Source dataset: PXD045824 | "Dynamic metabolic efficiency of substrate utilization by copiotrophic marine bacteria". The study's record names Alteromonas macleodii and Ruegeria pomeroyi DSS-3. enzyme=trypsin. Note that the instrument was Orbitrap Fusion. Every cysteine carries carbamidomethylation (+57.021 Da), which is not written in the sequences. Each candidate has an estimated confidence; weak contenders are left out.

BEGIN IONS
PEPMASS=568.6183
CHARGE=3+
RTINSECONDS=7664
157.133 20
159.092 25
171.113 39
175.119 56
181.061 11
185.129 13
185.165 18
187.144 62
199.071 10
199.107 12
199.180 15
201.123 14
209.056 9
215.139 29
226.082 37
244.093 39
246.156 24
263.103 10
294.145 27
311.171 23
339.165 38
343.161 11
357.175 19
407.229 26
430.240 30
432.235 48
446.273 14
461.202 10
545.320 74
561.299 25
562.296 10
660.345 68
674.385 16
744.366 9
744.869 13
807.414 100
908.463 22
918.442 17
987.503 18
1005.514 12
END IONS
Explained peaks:
* 175.119 = y1+ +R
* 246.156 = y2+ +A
* 432.235 = y3+ +W
* 545.320 = y4+ +L
* 660.345 = y5+ +D
* 807.414 = y6+ +F
* 908.463 = y7+ +T
* 1005.514 = y8+ +P
* 244.093 = b2+ +EN
* 357.175 = b3+ +L
* 987.503 = y8-H2O+
* 226.082 = b2-H2O+
* 339.165 = b3-H2O+
* 171.113 = internal PT-CO
* 199.107 = internal PT
* 263.103 = internal FD
* 343.161 = internal LDN
* 461.202 = internal PTFD
* 159.092 = immonium W
Possible identities:
1. ENLLDNPTFDLWAR (confident)
PTMs: none
Error: +0.9 ppm
From protein: BNR/Asp-box repeat domain protein (SPO2210, Q5LRB9)
Neutral mass: 1702.833 Da
Order taken from the database: E1-N2, L4-N6